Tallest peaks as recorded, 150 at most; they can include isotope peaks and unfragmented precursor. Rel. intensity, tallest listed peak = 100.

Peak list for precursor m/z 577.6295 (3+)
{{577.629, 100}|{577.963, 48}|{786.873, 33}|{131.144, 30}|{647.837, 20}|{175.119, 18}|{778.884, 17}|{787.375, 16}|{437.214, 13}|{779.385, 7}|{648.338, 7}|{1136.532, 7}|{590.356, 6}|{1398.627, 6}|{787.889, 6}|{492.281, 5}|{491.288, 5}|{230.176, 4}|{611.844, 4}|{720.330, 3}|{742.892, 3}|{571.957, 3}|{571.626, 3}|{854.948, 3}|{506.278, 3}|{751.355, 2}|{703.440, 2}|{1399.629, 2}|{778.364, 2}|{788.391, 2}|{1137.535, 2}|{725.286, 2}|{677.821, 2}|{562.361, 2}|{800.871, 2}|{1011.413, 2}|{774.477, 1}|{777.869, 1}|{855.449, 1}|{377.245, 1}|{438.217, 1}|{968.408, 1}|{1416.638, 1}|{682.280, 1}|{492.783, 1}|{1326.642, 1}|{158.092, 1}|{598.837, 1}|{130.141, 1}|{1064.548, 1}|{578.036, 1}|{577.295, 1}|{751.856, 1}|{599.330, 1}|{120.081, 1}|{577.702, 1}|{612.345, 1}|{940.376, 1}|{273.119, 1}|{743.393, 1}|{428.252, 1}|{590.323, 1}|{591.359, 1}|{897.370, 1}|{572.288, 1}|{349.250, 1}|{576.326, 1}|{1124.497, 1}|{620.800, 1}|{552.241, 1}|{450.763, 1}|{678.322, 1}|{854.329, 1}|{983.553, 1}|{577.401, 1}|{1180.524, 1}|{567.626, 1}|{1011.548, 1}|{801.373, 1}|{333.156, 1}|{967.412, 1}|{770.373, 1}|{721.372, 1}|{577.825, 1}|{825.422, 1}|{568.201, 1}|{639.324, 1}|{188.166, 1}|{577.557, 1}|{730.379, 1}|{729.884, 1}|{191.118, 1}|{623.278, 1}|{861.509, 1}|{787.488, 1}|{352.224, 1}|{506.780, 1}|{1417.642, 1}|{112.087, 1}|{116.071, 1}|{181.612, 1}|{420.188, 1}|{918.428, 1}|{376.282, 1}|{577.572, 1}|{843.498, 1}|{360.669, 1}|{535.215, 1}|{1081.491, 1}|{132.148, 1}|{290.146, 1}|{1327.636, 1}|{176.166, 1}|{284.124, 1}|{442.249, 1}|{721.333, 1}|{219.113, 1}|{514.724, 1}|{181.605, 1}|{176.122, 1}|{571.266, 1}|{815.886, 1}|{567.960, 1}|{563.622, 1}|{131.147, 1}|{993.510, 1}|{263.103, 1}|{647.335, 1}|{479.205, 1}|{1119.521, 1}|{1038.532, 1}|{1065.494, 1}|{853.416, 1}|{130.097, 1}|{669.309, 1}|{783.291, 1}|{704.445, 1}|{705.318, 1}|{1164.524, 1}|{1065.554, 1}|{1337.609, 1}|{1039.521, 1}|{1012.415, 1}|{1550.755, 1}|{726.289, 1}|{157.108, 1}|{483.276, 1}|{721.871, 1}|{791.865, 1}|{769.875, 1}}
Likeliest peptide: unidentified
Neutral mass: 1729.867 Da

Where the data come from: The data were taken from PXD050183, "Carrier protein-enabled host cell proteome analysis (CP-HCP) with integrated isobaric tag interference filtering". Species sampled: Escherichia coli. Sample conditions: strain: DH5-alpha; material: cell lysate digest; medium: LB broth. Enzymatic digestion was performed using trypsin. Peptides were fragmented with HCD and the spectra were recorded on Orbitrap Fusion.